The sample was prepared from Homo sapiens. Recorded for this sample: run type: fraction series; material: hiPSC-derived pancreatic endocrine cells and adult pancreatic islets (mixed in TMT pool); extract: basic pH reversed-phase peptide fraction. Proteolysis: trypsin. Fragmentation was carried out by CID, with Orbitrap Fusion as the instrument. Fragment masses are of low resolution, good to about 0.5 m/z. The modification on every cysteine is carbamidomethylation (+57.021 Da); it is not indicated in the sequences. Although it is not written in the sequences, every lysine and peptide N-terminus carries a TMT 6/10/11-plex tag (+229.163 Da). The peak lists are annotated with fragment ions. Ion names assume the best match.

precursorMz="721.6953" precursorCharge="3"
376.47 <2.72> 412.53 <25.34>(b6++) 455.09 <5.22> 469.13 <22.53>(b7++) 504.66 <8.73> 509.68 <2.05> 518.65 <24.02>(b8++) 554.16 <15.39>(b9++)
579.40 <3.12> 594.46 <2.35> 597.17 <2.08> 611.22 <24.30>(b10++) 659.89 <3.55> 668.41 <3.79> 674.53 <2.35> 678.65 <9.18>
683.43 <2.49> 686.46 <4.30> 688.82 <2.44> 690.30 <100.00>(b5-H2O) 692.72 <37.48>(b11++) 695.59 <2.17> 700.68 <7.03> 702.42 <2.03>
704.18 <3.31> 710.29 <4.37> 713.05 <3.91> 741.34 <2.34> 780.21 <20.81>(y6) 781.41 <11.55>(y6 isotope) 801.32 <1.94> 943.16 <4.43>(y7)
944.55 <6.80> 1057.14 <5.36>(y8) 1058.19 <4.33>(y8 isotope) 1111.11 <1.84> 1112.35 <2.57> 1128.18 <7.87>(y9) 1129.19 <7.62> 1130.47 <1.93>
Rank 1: NLHGGDLVANYPYDETR
P(correct): 0.99
Chemical formula: C92[13C]4H144N25[15N]O31 | Theoretical neutral mass: 2162.0595 Da | Precursor error: +2.1 ppm | Bonds covered: 6 of 16 | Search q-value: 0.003 | Specificity: one end was not made by the enzyme | Order taken from the database: N1-D6, P12-R17